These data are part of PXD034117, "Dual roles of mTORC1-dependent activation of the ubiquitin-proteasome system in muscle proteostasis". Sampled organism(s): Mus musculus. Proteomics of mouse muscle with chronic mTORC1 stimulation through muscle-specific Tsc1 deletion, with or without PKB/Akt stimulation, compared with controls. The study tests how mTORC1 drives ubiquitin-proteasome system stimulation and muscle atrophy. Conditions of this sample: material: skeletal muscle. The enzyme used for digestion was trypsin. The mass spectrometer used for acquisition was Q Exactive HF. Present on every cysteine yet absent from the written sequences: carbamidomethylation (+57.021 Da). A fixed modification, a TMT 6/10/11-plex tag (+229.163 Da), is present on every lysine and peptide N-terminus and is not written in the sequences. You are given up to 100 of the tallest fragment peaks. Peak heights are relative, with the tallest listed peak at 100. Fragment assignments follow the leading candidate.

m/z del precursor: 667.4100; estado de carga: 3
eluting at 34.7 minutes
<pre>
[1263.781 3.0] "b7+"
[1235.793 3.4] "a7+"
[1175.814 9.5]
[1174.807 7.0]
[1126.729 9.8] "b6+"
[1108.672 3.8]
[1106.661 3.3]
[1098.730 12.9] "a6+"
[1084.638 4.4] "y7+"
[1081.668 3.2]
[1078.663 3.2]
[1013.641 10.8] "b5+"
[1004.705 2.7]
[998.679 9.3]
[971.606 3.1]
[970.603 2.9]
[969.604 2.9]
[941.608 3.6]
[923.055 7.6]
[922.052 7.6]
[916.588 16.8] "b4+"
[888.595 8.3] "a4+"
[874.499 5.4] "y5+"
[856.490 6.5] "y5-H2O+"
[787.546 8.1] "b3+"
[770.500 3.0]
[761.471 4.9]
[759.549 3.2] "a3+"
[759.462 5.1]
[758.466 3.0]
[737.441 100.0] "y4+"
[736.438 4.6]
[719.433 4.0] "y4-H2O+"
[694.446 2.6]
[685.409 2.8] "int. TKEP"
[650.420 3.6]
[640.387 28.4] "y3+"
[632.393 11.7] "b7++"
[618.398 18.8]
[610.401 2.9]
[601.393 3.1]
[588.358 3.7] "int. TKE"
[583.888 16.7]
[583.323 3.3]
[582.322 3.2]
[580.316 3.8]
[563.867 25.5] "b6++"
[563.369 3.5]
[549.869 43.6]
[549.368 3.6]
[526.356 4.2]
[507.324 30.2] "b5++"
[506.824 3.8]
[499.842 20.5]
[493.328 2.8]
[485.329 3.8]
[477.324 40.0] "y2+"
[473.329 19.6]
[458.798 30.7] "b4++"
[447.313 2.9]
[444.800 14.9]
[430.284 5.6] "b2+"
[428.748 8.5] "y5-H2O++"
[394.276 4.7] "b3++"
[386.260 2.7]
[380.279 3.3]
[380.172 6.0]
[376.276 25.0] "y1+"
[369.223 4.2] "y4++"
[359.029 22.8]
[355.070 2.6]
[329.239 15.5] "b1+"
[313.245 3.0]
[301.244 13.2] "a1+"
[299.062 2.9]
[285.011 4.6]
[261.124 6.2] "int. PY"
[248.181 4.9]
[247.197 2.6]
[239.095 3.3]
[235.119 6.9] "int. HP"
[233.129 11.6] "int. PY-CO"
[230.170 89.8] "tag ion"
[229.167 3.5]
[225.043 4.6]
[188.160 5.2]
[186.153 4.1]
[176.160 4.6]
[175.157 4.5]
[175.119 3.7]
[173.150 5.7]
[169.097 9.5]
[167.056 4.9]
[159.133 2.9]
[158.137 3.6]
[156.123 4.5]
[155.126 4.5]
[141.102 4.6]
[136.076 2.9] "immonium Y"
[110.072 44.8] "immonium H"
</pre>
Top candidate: VTKEPIHPYTK - 0.99
Modifications: only the fixed ones | Elemental formula: C85[13C]12H157N18[15N]3O23 | Monoisotopic mass: 1999.2075 Da | Explained intensity: 60% | From protein: Titin (Ttn, A2ASS6) | Protein positions: 18849-18859 | Organism: Mus musculus | Observed mass: 1999.208 Da | Order not shown by the fragments: none